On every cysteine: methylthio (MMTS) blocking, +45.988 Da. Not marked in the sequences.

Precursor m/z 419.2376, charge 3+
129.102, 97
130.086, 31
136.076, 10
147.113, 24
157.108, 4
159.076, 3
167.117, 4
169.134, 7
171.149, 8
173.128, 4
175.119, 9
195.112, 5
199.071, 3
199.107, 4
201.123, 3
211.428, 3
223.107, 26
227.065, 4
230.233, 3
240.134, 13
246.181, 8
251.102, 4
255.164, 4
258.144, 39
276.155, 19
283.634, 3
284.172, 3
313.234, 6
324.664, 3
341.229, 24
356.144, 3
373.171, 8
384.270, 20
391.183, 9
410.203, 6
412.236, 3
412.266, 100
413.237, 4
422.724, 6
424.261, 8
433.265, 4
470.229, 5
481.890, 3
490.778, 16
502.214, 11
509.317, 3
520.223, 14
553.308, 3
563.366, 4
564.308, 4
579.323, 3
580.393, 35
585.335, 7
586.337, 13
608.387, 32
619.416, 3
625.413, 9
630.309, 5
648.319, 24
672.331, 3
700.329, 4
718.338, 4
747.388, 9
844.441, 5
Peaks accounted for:
y(1)-H2O	129.102
y(1)-NH3	130.086
y(1)	147.113
b(5) 2+	255.164
y(2)-H2O	258.144
y(2)	276.155
a(3)	313.234
y(5) 2+	324.664
b(3)	341.229
y(3)-H2O	373.171
a(4)	384.270
y(3)	391.183
b(4)	412.266
precursor-H2O 3+	413.237
y(7) 2+	422.724
b(8)-H2O 2+	424.261
b(8) 2+	433.265
b(9) 2+	490.778
y(4)-H2O	502.214
b(5)	509.317
y(4)	520.223
a(6)	580.393
b(6)	608.387
y(5)-H2O	630.309
y(5)	648.319
y(6)	747.388
y(7)	844.441
Ranking: {"RALAPVKEDEK": "almost certain"}
Mods: none
Elemental formula: C54H94N16O18
Calculated monoisotopic mass: 1254.6932 Da
Cleavages seen: 8 of 10
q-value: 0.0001
Organism: Marchantia polymorpha
Residues the ladder does not order: R1-L3

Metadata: Taxonomy: Marchantia polymorpha. Digestion of the proteins employed trypsin. The measurements used Orbitrap Exploris 480 as the mass spectrometer and HCD for fragmentation.